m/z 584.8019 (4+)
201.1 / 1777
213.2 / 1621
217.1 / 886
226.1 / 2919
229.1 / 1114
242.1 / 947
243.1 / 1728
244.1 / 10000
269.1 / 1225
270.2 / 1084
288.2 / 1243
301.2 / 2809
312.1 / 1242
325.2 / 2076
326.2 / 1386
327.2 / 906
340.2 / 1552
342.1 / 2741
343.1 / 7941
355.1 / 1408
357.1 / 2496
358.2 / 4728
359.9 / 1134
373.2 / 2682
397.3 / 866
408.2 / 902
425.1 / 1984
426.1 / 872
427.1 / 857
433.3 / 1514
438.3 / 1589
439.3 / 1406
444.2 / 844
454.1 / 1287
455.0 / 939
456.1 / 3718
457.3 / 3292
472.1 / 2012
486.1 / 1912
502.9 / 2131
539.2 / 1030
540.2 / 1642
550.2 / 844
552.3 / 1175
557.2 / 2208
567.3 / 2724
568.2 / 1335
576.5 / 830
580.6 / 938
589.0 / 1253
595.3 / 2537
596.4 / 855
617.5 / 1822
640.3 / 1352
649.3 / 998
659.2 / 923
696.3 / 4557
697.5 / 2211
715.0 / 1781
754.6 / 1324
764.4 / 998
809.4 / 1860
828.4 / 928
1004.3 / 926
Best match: KGHM[Oxidation]EFEEVGPGNVLTGLIHR
Confidence in the match: high, 99%
Alternative assignments: -
Formula: C102H162N30O31S | Precursor mass error: +1.8 ppm | Organism: Bacillus subtilis | Stretches of unproven order: K1-E7, G12-N13, G17-L18, H20-R21
Fragment annotation:
m/z 312.1: y2
m/z 425.1: y3
m/z 595.3: y5
m/z 696.3: y6
m/z 809.4: y7
m/z 540.2: y10++
m/z 589.0: y11++
m/z 617.5: y12++
m/z 438.3: b7++
m/z 1004.3: b8
m/z 552.3: b9++
m/z 715.0: b13++
m/z 764.4: b14++
m/z 596.4: y5 13C

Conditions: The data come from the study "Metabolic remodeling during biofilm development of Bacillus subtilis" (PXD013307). Taxonomy: Bacillus subtilis subsp. subtilis NCIB 3610 = ATCC 6051 = DSM 10. The sample: strain: NCIB 3610; material: pellicle biofilm cells; time: 32 h. Proteins were proteolysed with trypsin. Fragmentation used: HCD. Fragment masses are of low resolution, good to about 0.5 m/z.